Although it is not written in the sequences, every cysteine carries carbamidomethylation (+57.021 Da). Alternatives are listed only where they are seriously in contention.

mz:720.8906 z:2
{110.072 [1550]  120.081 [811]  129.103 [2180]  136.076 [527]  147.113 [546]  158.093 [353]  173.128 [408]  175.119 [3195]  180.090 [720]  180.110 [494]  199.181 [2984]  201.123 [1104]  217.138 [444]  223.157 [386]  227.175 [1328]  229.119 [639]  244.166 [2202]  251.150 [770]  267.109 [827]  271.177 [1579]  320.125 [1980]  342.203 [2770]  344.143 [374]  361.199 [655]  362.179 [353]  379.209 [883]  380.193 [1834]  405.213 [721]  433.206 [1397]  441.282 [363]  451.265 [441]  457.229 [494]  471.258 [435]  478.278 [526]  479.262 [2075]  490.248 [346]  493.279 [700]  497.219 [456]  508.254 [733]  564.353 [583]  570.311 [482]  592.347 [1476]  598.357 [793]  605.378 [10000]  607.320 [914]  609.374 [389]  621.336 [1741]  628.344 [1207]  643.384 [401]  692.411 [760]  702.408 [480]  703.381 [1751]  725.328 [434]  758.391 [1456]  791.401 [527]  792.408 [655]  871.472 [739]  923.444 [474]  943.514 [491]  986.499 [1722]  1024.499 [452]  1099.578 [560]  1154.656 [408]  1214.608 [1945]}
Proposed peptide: LLDIDICGPSIPK
Certainty: 99%
Other contenders: none
Modified residues: only the fixed ones
Molecular formula: C64H109N15O20S
Calculated mass: 1439.7694 Da
Cleavage: one end was not made by the enzyme
Order taken from the database: G8-I11
Peak annotations:
129.103  y1-H2O
147.113  y1
199.181  a2
227.175  b2
244.166  y2
342.203  b3
344.143  int. DID
457.229  int. LDID
570.311  b5
598.357  y6
758.391  y7
871.472  y8
986.499  y9
1099.578  y10
1214.608  y11

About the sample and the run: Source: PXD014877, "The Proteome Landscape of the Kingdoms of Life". Conditions of this sample: organism: Gallus gallus; fraction: high-pH fraction 7. The enzyme used for digestion was trypsin. The instrument was Q Exactive, and the fragmentation method was HCD.